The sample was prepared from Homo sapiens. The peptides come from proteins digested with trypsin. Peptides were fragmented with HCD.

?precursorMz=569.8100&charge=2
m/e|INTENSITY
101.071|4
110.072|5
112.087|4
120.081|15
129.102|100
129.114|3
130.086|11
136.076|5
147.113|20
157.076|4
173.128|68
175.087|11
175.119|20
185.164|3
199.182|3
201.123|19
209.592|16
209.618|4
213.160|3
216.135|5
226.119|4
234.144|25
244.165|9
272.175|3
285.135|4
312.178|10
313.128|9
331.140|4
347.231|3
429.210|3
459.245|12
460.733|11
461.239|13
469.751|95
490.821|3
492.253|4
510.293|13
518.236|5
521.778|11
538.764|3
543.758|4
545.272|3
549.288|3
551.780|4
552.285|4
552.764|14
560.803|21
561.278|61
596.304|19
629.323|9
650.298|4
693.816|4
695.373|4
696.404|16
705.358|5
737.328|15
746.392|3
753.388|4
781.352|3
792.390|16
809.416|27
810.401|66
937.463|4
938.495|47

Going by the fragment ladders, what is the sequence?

Neutral precursor mass: 1137.605 Da, from m/z 569.8100 at charge 2+.

With water plus a proton (19.018) as the starting point, the y ladder from the C-terminus reads:
y1 147.113: +128.095 = K
y2 234.144: +87.031 = S
y3 347.231: +113.087 = L/I
y4 510.293: +163.062 = Y
y6 753.388: +243.095 = perhaps D + Q, or E + N, or G + W (order unknown)
y7 810.401: +57.013 = G
y8 938.495: +128.094 = K
From the final y ion to the full peptide (MH+): 200.12 = perhaps L/I + S, or T + V (order unknown)

Beginning at a proton (1.007), read the b ions from the N-terminus:
b2 201.123: +200.116 = perhaps L/I + S, or T + V (order unknown)
b? 629.323: +428.200 = a stretch of undetermined residues
b? 792.390: +163.067 = Y
Subtracting water and the last b ion from MH+: 328.21 = a stretch of undetermined residues

What the steps support is <200.116>KG<243.095>YLSK; they leave the rest open. L is written for L/I.

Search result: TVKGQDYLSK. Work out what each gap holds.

200.116 Da is TV, whose residues add up to 200.116.
243.095 Da is QD, whose residues add up to 243.086.
Total: 1137.603 Da calculated, 1137.605 Da from the precursor.

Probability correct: 0.99
Labelled peaks: immonium Q at 101.07, y1-H2O at 129.10, y1-NH3 at 130.09, immonium Y at 136.08, y1 at 147.11, a2 at 173.13, b2 at 201.12, y2-H2O at 216.14, y2 at 234.14, y3 at 347.23, int. KGQD at 429.21, y8-NH3^2+ at 461.24, y8^2+ at 469.75, y4 at 510.29, precursor-H2O^2+ at 560.80, b6 at 629.32, y6 at 753.39, b7 at 792.39, y7 at 810.40, y8 at 938.50